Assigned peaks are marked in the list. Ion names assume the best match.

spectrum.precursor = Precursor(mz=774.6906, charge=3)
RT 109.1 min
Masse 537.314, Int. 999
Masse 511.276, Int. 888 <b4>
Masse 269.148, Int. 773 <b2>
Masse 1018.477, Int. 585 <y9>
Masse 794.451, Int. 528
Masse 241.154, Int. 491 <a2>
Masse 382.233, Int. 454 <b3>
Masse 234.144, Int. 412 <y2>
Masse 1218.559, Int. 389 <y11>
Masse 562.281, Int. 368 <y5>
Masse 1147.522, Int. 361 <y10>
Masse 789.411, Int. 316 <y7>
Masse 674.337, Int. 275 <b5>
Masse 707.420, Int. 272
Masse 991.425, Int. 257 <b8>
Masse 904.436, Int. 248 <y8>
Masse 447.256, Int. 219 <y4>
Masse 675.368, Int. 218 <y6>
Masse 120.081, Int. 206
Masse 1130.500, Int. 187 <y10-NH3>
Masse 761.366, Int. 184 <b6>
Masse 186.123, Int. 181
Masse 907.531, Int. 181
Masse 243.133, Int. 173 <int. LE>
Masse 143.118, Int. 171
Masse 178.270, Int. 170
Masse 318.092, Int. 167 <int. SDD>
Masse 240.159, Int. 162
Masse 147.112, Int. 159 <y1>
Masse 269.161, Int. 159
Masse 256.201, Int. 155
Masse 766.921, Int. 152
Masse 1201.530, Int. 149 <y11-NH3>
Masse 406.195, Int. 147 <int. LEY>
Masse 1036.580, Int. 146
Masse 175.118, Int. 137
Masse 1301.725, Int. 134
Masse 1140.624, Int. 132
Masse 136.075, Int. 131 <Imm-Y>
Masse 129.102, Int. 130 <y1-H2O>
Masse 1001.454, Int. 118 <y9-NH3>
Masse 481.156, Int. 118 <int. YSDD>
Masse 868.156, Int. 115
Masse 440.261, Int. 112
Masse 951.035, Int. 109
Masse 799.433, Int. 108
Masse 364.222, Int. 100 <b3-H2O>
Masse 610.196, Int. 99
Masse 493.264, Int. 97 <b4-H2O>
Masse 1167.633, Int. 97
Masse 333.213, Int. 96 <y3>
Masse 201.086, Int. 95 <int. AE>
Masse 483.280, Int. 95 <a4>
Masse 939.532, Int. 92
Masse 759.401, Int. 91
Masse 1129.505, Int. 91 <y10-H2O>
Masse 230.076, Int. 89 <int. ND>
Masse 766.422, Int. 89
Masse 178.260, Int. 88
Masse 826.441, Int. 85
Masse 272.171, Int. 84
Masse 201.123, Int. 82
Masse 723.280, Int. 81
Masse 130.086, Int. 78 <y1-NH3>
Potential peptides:
1) (+26.02)-ELLEYSDDIAENDNLDNVSK: 85%
Error: -2.0 ppm | Explained intensity: 62% | Cleavages seen: 17 of 19 | Species: Saccharomyces cerevisiae | Measured neutral mass: 2321.050 Da

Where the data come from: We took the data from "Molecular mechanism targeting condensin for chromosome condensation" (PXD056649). The origin of the sample is Saccharomyces cerevisiae. Recorded for this sample: material: recombinant Sgo1 (350-590) with Ycg1 (6-932, delta 499-555)-Brn1 (384-529); treatment: BS3 crosslinking; extract: gel band, trypsin digest. Proteolysis was carried out with trypsin. Spectrometer: Orbitrap Fusion Lumos.